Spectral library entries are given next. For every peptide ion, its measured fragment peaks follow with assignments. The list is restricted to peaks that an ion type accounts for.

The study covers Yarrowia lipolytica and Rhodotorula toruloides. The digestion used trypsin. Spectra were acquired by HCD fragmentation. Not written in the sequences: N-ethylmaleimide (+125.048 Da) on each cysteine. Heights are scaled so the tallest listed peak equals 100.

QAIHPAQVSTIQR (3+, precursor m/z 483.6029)
#1 m/z: 110.070 Int.: 18 "imm H"
#2 m/z: 141.101 Int.: 7 "int PA-CO"
#3 m/z: 169.096 Int.: 5 "int PA"
#4 m/z: 175.118 Int.: 11 "y1"
#5 m/z: 235.118 Int.: 6 "int HP"
#6 m/z: 251.148 Int.: 5 "int IH"
#7 m/z: 265.148 Int.: 6 "b5-H2O 2+"
#8 m/z: 286.151 Int.: 5 "y2-NH3"
#9 m/z: 295.174 Int.: 6 "b3-H2O"
#10 m/z: 297.155 Int.: 10 "int PAQ"
#11 m/z: 300.665 Int.: 15 "b6-H2O 2+"
#12 m/z: 303.176 Int.: 16 "y2"
#13 m/z: 364.694 Int.: 28 "b7-H2O 2+"
#14 m/z: 365.187 Int.: 10 "b7-NH3 2+"
#15 m/z: 373.698 Int.: 5 "b7 2+"
#16 m/z: 407.233 Int.: 4 "y7-H2O 2+"
#17 m/z: 414.229 Int.: 6 "b8-H2O 2+"
#18 m/z: 416.259 Int.: 23 "y3"
#19 m/z: 432.234 Int.: 24 "b4-H2O"
#20 m/z: 433.219 Int.: 21 "b4-NH3"
#21 m/z: 450.242 Int.: 4 "b4"
#22 m/z: 477.600 Int.: 47 "precursor-H2O 3+"
#23 m/z: 500.282 Int.: 17 "y9 2+"
#24 m/z: 517.308 Int.: 47 "y4"
#25 m/z: 530.277 Int.: 4 "b5-NH3"
#26 m/z: 559.804 Int.: 3 "y10-H2O 2+"
#27 m/z: 568.810 Int.: 7 "y10 2+"
#28 m/z: 586.327 Int.: 4 "y5-H2O"
#29 m/z: 600.326 Int.: 10 "b6-H2O"
#30 m/z: 601.309 Int.: 28 "b6-NH3"
#31 m/z: 604.340 Int.: 100 "y5"
#32 m/z: 618.334 Int.: 19 "b6"
#33 m/z: 660.873 Int.: 7 "y12 2+"
#34 m/z: 703.409 Int.: 47 "y6"
#35 m/z: 728.378 Int.: 5 "b7-H2O"
#36 m/z: 729.368 Int.: 45 "b7-NH3"
#37 m/z: 746.395 Int.: 11 "b7"
#38 m/z: 814.439 Int.: 5 "y7-NH3"
#39 m/z: 831.467 Int.: 31 "y7"
#40 m/z: 845.454 Int.: 4 "b8"
#41 m/z: 902.506 Int.: 9 "y8"
#42 m/z: 999.560 Int.: 21 "y9"
ID confidence: near certain

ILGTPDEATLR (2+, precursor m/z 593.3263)
#1 m/z: 159.076 Int.: 4 "int GT"
#2 m/z: 175.119 Int.: 4 "y1"
#3 m/z: 199.180 Int.: 56 "a2"
#4 m/z: 213.087 Int.: 1 "int PD"
#5 m/z: 227.175 Int.: 31 "b2"
#6 m/z: 254.150 Int.: 3 "int LGT-H2O"
#7 m/z: 272.161 Int.: 5 "int LGT"
#8 m/z: 284.197 Int.: 9 "b3"
#9 m/z: 357.250 Int.: 3 "a4"
#10 m/z: 367.234 Int.: 6 "b4-H2O"
#11 m/z: 385.245 Int.: 10 "b4"
#12 m/z: 389.250 Int.: 1 "y3"
#13 m/z: 401.209 Int.: 17 "y7 2+"
#14 m/z: 442.728 Int.: 7 "y8-H2O 2+"
#15 m/z: 451.732 Int.: 4 "y8 2+"
#16 m/z: 460.289 Int.: 3 "y4"
#17 m/z: 471.239 Int.: 14 "y9-H2O 2+"
#18 m/z: 527.780 Int.: 10 "y10-H2O 2+"
#19 m/z: 536.786 Int.: 2 "y10 2+"
#20 m/z: 584.323 Int.: 13 "precursor-H2O 2+"
#21 m/z: 584.814 Int.: 4 "precursor-NH3 2+"
#22 m/z: 589.331 Int.: 11 "y5"
#23 m/z: 704.358 Int.: 4 "y6"
#24 m/z: 783.401 Int.: 1 "y7-H2O"
#25 m/z: 784.380 Int.: 1 "y7-NH3"
#26 m/z: 801.410 Int.: 94 "y7"
#27 m/z: 902.460 Int.: 6 "y8"
#28 m/z: 941.469 Int.: 11 "y9-H2O"
#29 m/z: 959.480 Int.: 100 "y9"
#30 m/z: 1054.556 Int.: 2 "y10-H2O"
#31 m/z: 1072.565 Int.: 10 "y10"
ID confidence: near certain

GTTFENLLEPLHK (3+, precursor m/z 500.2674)
#1 m/z: 110.070 Int.: 18 "imm H"
#2 m/z: 120.080 Int.: 65 "imm F"
#3 m/z: 129.101 Int.: 17 "y1-H2O"
#4 m/z: 131.080 Int.: 27 "a2"
#5 m/z: 141.064 Int.: 10 "b2-H2O"
#6 m/z: 147.111 Int.: 18 "y1"
#7 m/z: 159.075 Int.: 18 "b2"
#8 m/z: 242.112 Int.: 14 "b3-H2O"
#9 m/z: 247.656 Int.: 15 "y4 2+"
#10 m/z: 266.159 Int.: 10 "y2-H2O"
#11 m/z: 284.169 Int.: 22 "y2"
#12 m/z: 447.578 Int.: 10 "y11 3+"
#13 m/z: 494.307 Int.: 100 "y4"
#14 m/z: 537.801 Int.: 17 "y9-H2O 2+"
#15 m/z: 546.806 Int.: 25 "y9 2+"
#16 m/z: 605.335 Int.: 42 "y5-H2O"
#17 m/z: 620.341 Int.: 36 "y10 2+"
#18 m/z: 623.350 Int.: 67 "y5"
#19 m/z: 670.863 Int.: 44 "y11 2+"
#20 m/z: 736.433 Int.: 69 "y6"
#21 m/z: 745.353 Int.: 12 "b7-H2O"
#22 m/z: 849.517 Int.: 20 "y7"
#23 m/z: 963.558 Int.: 23 "y8"
#24 m/z: 1092.604 Int.: 24 "y9"
ID confidence: near certain